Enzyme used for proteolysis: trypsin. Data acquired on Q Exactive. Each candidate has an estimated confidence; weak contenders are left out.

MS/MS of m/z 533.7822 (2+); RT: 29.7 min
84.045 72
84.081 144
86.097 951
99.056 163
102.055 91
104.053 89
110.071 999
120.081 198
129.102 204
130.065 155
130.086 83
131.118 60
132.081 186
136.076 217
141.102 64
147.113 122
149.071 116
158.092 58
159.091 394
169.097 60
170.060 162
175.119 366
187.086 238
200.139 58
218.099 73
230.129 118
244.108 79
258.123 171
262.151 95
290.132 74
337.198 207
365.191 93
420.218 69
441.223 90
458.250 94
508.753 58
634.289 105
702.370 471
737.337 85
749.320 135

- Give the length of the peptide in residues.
  9 amino acid residues.

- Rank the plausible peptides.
  GGLHPFPWR
Posterior probability: 0.95

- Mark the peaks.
  86.097 -> imm L/I; 110.071 -> imm H; 120.081 -> imm F; 158.092 -> y1-NH3; 159.091 -> imm W; 175.119 -> y1; 200.139 -> a3; 337.198 -> a4; 365.191 -> b4; 420.218 -> y6++; 441.223 -> y3-NH3; 458.250 -> y3; 702.370 -> y5

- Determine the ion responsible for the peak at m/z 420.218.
  Peak at m/z 420.218, assigned y6++: the last 6 residues (HPFPWR), charge 2+.

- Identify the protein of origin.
  1-deoxy-D-xylulose-5-phosphate synthase (dxs, Q8ZRD1, Salmonella typhimurium), residues 102 to 110 (not unique: other genes encoding it, 2).

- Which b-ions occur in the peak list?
  b4.

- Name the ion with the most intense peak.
  Ion: imm H. m/z: 110.071. Corresponds to the immonium ion of histidine.